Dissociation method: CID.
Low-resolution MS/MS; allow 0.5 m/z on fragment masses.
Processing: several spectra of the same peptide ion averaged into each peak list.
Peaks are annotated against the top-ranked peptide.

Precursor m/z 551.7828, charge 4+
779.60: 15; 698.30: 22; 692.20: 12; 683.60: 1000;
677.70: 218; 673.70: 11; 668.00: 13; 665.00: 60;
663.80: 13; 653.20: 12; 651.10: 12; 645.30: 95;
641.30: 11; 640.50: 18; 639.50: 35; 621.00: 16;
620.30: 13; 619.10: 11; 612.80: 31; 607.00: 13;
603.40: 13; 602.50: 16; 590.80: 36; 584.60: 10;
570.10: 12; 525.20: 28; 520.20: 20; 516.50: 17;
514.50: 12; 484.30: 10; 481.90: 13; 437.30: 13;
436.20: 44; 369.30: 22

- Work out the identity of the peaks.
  [(369.30, "y3 +PPR"), (590.80, "y16³⁺"), (683.60, "y18³⁺ +DY"), (612.80, "b17³⁺"), (645.30, "y17³⁺ or b18³⁺"), (677.70, "b19³⁺ or y18-H2O³⁺")]

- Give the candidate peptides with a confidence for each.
  - GVDYVIHAATEVHSNLEPPR, probability 95%

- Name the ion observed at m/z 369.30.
  The identity of the m/z 369.30 peak is y3: the last 3 residues (PPR), charge 1+.

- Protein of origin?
  Putative uncharacterized oxidoreductase C1773.04 (SPBC1773.04, O94563), residues 73 to 92.

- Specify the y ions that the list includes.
  y3, y16 and y18.

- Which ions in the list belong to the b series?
  b17.